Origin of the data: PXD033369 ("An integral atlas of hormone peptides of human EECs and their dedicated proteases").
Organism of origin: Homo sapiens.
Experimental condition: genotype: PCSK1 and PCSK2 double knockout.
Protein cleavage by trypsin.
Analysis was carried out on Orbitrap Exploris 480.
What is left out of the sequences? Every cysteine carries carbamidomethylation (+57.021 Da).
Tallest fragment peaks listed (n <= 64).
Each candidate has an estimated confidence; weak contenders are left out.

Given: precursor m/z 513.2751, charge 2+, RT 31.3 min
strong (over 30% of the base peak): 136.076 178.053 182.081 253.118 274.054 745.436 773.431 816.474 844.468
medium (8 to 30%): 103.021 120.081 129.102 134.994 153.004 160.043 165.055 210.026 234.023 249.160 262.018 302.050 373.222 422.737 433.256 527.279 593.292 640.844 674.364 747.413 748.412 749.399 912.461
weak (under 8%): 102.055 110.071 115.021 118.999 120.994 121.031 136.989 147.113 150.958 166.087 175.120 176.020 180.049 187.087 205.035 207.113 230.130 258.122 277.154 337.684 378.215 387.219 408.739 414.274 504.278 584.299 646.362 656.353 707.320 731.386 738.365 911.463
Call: LYRPGSVAY
Certainty: 0.99
Modified residues: none
Elemental formula: C48H72N12O13
Intensity explained: 55%
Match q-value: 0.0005
Protein match: ATP-citrate synthase (ACLY, P53396)
Taxon: Homo sapiens
Cleavage: one end was not made by the enzyme
Residues the ladder does not order: P4-S6
Interpreted peaks: immonium Y (136.076) | y1 (182.081) | a2 (249.160) | y2 (253.118) | b2 (277.154) | b6 2+ (337.684) | b7-H2O 2+ (378.215) | b7 2+ (387.219) | b8 2+ (422.737) | b3 (433.256) | y6 (593.292) | b6-H2O (656.353) | b6 (674.364) | y7-H2O (731.386) | a7 (745.436) | y7 (749.399) | b7 (773.431) | a8 (816.474) | b8 (844.468) | y8 (912.461)